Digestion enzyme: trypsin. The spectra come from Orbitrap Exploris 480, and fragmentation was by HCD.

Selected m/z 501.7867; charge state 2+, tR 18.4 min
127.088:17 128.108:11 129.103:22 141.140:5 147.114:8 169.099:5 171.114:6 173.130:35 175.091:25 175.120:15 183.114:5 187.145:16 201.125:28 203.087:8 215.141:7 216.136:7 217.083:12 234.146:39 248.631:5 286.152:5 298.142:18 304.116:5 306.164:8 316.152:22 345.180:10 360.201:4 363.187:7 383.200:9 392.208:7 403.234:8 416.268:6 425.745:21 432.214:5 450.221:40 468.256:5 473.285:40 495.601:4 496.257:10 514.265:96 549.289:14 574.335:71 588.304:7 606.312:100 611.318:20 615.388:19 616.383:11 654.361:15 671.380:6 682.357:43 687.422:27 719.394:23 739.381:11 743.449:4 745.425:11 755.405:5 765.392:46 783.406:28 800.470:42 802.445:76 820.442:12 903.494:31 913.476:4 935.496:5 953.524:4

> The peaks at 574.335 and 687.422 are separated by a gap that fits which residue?
They sit 113.087 apart, and that matches leucine or isoleucine (L/I) (residue mass 113.084).

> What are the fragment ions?
a2 173.130, y1 175.120, b2-H2O 183.114, b2 201.125, b3-H2O 298.142, b3 316.152, y4 416.268, y5 473.285, y6 574.335, y7 687.422, y8 802.445, y9 903.494

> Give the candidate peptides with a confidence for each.
VTDLTGGLAR
Confidence: very strong, 99%
Probably co-isolated: ERIDPATLGVSESK [z=3] - y1 147.114, y2 234.146, b2 286.152, y3 363.187, y4 450.221, b4 514.265, y5 549.289, y6 606.312, b5 611.318, b6 682.357, y7 719.394, b7 783.406, y8 820.442